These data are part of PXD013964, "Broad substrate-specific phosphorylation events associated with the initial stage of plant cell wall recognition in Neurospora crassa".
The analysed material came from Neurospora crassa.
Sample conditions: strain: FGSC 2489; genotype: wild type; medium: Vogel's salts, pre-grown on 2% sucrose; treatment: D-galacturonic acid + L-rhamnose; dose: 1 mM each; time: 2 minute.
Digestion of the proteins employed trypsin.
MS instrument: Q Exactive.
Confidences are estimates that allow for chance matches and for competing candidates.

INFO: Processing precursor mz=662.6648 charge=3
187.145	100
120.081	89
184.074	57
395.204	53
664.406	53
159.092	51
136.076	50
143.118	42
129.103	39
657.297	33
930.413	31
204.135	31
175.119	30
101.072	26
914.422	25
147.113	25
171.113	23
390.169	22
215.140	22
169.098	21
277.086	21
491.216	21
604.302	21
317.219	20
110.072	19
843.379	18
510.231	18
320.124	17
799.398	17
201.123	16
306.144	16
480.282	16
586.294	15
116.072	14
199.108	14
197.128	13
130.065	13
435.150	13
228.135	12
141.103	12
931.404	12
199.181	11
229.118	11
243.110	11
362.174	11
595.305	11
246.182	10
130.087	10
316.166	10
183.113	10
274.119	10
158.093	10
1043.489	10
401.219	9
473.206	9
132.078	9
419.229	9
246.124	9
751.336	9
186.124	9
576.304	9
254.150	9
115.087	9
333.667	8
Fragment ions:
| m/z | ion |
|---|---|
| 147.113 | y1 +K |
| 204.135 | y2 +G |
| 317.219 | y3 +L |
| 480.282 | y4 +Y |
| 595.305 | y5 +D |
| 799.398 | y7 +GF |
| 914.422 | y8 +D |
| 215.140 | b2 +TL |
| 362.174 | b3 +M(ox) |
| 491.216 | b4 +E |
| 604.302 | b5 +L |
| 129.103 | y1-H2O |
| 130.087 | y1-NH3 |
| 186.124 | y2-H2O |
| 197.128 | b2-H2O |
| 473.206 | b4-H2O |
| 586.294 | b5-H2O |
| 187.145 | a2 |
| 576.304 | a5 |
| 320.124 | int(DGF) |
| 390.169 | int(LM(ox)E) |
| 435.150 | int(DGFD) |
| 101.072 | Imm-Q |
| 120.081 | Imm-F |
| 136.076 | Imm-Y |
Candidates, best first:
- TLM(ox)ELLNQLDGFDYLGK (0.99)
PTMs: oxidation on M3
Theoretical neutral mass: 1984.9816 Da
Matched intensity: 46%
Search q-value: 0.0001
From protein: Proteasome 26S subunit (rpt-4, Q7S2J5)
Residues whose order the peaks leave open: T1-L2, L6-L9, G11-F12